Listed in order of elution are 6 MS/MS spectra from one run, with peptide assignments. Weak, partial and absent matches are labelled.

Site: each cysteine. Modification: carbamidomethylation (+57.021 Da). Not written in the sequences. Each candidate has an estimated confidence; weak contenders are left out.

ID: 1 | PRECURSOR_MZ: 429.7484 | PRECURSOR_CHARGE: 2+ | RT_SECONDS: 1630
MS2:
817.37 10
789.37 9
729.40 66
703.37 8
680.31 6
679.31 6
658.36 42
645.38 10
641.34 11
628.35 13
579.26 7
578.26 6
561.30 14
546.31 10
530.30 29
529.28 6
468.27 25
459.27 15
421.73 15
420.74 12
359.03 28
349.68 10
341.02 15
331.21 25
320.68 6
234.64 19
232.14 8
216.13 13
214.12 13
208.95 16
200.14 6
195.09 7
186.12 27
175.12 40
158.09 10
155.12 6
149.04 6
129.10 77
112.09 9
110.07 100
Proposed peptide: RQVSVNR (outside chance, 25%)
Interpreted peaks: 175.12 [y1], 420.74 [precursor-H2O^2+], 158.09 [y1-NH3], 112.09 [imm(R-NH3)]
Probably co-isolated: ERYETHHGVR/3 at m/z 428.55, with 331.21 [y3], 468.27 [y4], 578.26 [b4], 679.31 [b5]

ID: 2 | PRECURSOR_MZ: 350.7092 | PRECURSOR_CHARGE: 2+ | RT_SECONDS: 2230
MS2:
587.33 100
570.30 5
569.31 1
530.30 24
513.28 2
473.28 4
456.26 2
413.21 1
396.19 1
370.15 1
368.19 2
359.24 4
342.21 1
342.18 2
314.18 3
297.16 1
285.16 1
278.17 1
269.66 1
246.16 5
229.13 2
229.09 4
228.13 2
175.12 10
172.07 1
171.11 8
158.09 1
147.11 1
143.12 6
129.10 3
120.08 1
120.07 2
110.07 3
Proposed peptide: LGGNLAR (secure, 98%)
Interpreted peaks: 587.33 [y6], 530.30 [y5], 175.12 [y1], 171.11 [b2], 143.12 [a2], 246.16 [y2], 570.30 [y6-NH3], 359.24 [y3], 229.09 [int. GGN], 473.28 [y4], 314.18 [a4], 456.26 [y4-NH3], 229.13 [y2-NH3], 342.18 [b4], 513.28 [y5-NH3], 228.13 [b3], 172.07 [int. GN], 158.09 [y1-NH3], 285.16 [int. GNL], 342.21 [y3-NH3]

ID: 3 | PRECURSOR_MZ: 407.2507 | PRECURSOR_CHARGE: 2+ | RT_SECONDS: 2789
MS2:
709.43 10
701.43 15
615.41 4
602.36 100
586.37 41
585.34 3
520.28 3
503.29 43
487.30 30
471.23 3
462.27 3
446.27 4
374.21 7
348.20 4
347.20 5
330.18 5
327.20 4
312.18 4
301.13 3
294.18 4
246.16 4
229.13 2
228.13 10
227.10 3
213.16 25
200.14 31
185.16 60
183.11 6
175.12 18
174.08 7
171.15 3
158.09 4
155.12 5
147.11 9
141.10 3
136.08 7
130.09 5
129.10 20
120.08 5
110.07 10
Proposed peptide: NLVIQAR (probable, 85%)
Interpreted peaks: 586.37 [y5], 200.14 [a2], 487.30 [y4], 175.12 [y1], 228.13 [b2], 374.21 [y3], 158.09 [y1-NH3], 327.20 [b3], 246.16 [y2], 229.13 [y2-NH3]

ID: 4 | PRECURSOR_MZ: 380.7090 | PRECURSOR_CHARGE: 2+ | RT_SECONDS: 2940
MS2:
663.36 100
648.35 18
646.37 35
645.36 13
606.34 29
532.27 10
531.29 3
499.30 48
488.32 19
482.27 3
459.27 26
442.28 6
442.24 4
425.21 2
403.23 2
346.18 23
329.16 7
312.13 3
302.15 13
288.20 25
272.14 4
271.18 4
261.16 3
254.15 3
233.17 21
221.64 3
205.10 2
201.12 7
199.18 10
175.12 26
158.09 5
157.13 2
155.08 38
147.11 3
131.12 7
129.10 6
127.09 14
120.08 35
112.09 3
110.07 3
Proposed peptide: unknown

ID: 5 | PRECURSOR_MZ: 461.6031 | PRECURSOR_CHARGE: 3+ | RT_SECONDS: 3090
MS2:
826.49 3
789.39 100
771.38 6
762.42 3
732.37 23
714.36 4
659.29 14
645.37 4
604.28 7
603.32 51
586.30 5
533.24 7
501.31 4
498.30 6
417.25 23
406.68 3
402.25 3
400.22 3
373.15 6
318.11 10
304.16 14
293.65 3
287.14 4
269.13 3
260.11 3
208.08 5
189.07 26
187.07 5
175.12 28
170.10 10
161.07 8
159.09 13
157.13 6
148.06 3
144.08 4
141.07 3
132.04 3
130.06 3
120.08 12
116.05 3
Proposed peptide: AIVCIVGRPNVGK (outside chance, 35%)
Interpreted peaks: 417.25 [y4], 157.13 [a2], 826.49 [y8], 400.22 [y4-NH3]
Probably co-isolated: MGEWIER/2 at m/z 460.72, with 175.12 [y1], 189.07 [b2], 304.16 [y2], 318.11 [b3], 603.32 [y4], 732.37 [y5], 789.39 [y6]

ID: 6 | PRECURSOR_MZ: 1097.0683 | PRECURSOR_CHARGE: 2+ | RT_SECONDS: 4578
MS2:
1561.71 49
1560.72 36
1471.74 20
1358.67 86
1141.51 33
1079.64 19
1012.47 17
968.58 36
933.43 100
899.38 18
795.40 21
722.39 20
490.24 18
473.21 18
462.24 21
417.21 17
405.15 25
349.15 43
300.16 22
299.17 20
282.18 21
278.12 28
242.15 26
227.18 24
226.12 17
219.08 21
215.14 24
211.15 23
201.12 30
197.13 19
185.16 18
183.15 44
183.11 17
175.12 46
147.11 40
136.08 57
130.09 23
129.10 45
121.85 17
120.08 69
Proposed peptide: YNALLFIPSQIPYDFYTK (probable, 90%)
Interpreted peaks: 933.43 [y7], 1358.67 [y11], 120.08 [imm(F)], 136.08 [imm(Y)], 129.10 [y1-H2O], 183.15 [int. IP-CO], 349.15 [b3], 147.11 [y1], 278.12 [b2], 242.15 [int. QI], 227.18 [int. LL], 130.09 [y1-NH3], 211.15 [int. IP], 462.24 [b4], 1471.74 [y12], 722.39 [b6], 299.17 [int. NAL]

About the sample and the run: Digestion protease: trypsin. Mass spectrometer: Orbitrap Exploris 480. Fragmentation method: HCD.